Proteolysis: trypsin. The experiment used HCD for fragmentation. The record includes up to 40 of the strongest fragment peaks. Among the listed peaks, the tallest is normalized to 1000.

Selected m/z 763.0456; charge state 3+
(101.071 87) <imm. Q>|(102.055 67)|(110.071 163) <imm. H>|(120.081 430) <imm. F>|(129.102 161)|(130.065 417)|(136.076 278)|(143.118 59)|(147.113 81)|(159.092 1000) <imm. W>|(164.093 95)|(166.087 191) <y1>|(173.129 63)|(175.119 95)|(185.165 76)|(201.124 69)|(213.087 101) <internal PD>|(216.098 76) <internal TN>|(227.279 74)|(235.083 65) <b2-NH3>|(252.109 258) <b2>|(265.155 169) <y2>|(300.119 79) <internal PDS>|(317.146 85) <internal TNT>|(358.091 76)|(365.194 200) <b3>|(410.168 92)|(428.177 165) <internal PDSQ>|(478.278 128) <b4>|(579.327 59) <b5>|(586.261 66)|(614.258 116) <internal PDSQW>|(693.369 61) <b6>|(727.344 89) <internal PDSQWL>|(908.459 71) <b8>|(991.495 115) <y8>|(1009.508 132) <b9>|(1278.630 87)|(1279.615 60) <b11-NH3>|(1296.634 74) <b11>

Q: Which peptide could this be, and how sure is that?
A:
1. NHLLTNTNTWTPDSQWLVF | very strong, 99%

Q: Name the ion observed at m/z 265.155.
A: That peak, m/z 265.155, is y2: the last 2 residues (VF), charge 1+.